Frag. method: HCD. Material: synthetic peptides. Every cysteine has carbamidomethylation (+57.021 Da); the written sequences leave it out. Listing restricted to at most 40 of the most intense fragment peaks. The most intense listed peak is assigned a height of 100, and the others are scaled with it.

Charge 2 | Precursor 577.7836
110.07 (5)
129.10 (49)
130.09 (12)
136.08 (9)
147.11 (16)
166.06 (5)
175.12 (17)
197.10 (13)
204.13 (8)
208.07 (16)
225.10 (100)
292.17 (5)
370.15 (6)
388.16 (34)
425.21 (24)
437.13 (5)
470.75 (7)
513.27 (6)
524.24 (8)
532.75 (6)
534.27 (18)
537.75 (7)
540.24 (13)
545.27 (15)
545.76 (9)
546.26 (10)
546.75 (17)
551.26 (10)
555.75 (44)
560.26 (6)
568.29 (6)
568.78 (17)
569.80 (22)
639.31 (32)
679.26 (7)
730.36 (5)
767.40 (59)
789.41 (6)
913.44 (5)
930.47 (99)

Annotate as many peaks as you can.
175.12 (y1), 425.21 (y3), 540.24 (y4), 639.31 (y5), 767.40 (y6), 930.47 (y7), 534.27 (y8++), 225.10 (b2), 388.16 (b3), 730.36 (b6), 913.44 (y7-NH3), 370.15 (b3-H2O), 197.10 (a2), 568.78 (prec-H2O++), 292.17 (internal-YK), 110.07 (H immonium), 136.08 (Y immonium)

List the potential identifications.
SHYKVDYSR
Confidence: 0.99
Alternative assignments: -